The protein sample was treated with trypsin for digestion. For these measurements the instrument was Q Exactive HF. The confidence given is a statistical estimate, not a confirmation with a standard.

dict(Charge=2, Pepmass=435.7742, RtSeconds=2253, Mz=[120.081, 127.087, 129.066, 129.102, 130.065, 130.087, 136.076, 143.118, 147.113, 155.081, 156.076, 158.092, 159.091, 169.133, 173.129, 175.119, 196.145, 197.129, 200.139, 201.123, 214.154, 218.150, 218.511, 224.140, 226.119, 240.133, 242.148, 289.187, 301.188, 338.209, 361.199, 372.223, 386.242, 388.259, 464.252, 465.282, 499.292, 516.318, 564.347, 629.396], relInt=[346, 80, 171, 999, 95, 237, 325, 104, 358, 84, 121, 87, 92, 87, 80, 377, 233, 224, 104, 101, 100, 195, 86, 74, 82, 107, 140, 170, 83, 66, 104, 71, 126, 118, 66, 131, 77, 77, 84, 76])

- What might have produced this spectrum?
  - QILQVAAK (firm)

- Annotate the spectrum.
  129.102 = y1-H2O, 130.087 = y1-NH3, 147.113 = y1, 200.139 = y2-H2O, 201.123 = y2-NH3, 214.154 = a2, 218.150 = y2, 224.140 = b2-H2O, 242.148 = b2, 289.187 = y3, 338.209 = b3-NH3, 388.259 = y4, 465.282 = b4-H2O, 499.292 = y5-NH3, 516.318 = y5, 564.347 = b5-H2O, 629.396 = y6

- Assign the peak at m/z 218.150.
  The peak at m/z 218.150 comes from y2, that is, the last 2 residues (AK), charge 1+.